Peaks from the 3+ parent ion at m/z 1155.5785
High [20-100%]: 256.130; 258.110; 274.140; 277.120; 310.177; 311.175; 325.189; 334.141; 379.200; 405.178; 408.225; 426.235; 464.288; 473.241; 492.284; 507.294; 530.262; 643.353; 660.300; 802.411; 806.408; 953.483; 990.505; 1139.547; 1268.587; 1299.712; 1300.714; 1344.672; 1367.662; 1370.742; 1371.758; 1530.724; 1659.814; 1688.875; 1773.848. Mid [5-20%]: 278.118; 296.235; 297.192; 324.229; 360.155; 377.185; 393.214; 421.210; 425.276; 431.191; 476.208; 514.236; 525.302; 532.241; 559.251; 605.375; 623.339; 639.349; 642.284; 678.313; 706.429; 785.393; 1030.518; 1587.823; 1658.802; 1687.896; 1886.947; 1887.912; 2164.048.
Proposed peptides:
1. TTAFEGAVPNITVNYIDKYVEGEFYLGYYK, probability 99%
PTMs: none | Chemical formula: C164H234N34O49 | Theoretical neutral mass: 3463.6864 Da | Backbone bonds with an ion: 19 of 29 | Protein's organism: Nitrospira moscoviensis | Measured neutral mass: 3463.714 Da | Residues the ladder does not order: T1-A3, E5-A7, P9-V13, N14-Y15, G22-E23
Ions assigned: 256.13 b3-H2O+, 258.11 internal EGA, 274.14 b3+, 310.18 y2+, 311.18 internal VPN, 325.19 internal PNI, 334.14 internal FEG, 377.19 internal VNY, 393.21 a4+, 405.18 internal AFEG, 421.21 b4+, 426.24 internal PNIT, 473.24 y3+, 525.30 internal PNITV, 530.26 y4+, 532.24 b5-H2O+, 639.35 internal PNITVN, 643.35 y5+, 660.30 b7-H2O+, 678.31 b7+, 806.41 y6+, 953.48 y7+, 1139.55 y9+, 1268.59 y10+, 1344.67 y22++, 1367.66 y11+, 1530.72 y12+, 1658.80 y13+, 1659.81 b29++, 1773.85 y14+, 1886.95 y15+, 2164.05 y17+

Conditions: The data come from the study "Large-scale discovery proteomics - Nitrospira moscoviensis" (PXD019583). The sample analysed here came from Nitrospira moscoviensis. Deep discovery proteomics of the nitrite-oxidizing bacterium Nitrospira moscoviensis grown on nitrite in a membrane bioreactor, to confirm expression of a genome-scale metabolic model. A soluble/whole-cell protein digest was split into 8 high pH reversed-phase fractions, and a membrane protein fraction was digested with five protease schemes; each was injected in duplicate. Digestion enzyme: trypsin. Instrument of acquisition: Q Exactive.